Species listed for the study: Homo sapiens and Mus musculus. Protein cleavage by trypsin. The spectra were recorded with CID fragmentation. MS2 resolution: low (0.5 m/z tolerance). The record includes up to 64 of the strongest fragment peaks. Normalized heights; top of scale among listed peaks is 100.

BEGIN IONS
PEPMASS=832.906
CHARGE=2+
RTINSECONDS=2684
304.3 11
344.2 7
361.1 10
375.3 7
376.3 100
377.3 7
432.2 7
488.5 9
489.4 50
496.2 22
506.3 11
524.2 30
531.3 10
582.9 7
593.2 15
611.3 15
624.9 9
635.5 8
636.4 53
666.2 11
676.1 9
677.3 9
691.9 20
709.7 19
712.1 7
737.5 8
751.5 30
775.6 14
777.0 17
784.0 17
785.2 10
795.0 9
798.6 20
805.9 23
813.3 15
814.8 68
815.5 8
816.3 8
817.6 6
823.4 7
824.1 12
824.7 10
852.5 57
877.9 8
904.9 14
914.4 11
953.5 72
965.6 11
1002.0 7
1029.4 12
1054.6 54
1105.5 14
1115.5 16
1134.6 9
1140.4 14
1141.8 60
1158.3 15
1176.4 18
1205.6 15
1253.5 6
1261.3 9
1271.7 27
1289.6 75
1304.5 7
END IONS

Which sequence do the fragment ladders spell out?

The precursor m/z of 832.906 at charge 2+ translates to a neutral mass of 1663.797 Da.

y ladder, read from the C-terminal end, beginning with water plus a proton (19.018):
y1 376.3: +357.3 = K(+229.16)
y2 489.4: +113.1 = L/I
y3 636.4: +147.0 = F
y4 751.5: +115.1 = D
y5 852.5: +101.0 = T
y6 953.5: +101.0 = T
y7 1054.6: +101.1 = T
y8 1141.8: +87.2 = S
Remaining mass between the last y ion and MH+: 523.0 = a stretch that the mass alone does not identify

b series from the N-terminal end, starting value H+ (1.007):
b(n) 361.1: +360.1 = a stretch that the mass alone does not identify
b(n) 524.2: +163.1 = Y
b(n) 611.3: +87.1 = S
b(n) 712.1: +100.8 = T
b(n) 813.3: +101.2 = T
b(n) 914.4: +101.1 = T
b(n) 1029.4: +115.0 = D
b(n) 1176.4: +147.0 = F
b(n) 1289.6: +113.2 = L/I
Final b -> MH+ less water: 357.2 = K(+229.16)

That gives [360.1 Da]YSTTTDFLK[+229.1629]; these steps do not settle the rest. L = Leu or Ile.

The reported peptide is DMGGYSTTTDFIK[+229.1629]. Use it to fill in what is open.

Gap 360.1 -> DMGG (360.110)
Total: 1663.797 Da calculated, 1663.797 Da from the precursor.

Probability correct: 99%
Assignments:
y1	376.3
b12	1289.6
y6	953.5
y8	1141.8
y5	852.5
y7	1054.6
y3	636.4
y2	489.4
b5	524.2
y4	751.5
a5	496.2
b11	1176.4
b6-H2O	593.2
b11-H2O	1158.3
b8	813.3
b6	611.3
y12^2+	775.6
b10	1029.4
precursor-H2O^2+	824.1
b9	914.4
b4	361.1
b7	712.1
y1 isotope	377.3